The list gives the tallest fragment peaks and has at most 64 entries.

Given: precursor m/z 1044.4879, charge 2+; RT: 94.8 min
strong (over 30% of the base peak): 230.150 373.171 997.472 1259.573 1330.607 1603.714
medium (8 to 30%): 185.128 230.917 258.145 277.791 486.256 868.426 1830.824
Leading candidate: (cam)-TVDLSGQAFDEAFAEFQR
P(correct): 35%
Other contenders: something unlisted 65%
Measured neutral mass: 2086.961 Da
Interpreted peaks:
m/z 230.15: a2
m/z 258.15: b2
m/z 373.17: b3
m/z 486.26: b4
m/z 868.43: y7
m/z 997.47: y8
m/z 1259.57: y10
m/z 1330.61: y11
m/z 1830.82: y16

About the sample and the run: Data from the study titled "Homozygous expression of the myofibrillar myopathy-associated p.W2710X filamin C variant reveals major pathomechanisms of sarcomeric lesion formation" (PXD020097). This one is from Mus musculus. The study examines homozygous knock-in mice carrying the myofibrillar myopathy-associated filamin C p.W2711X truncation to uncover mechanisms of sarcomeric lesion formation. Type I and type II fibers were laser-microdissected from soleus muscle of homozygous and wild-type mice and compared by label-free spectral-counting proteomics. Conditions of this sample: material: soleus muscle fiber sarcoplasm, laser-microdissected; extract: tryptic digest. Proteins were cut into peptides with trypsin. The peptides were measured on Q Exactive.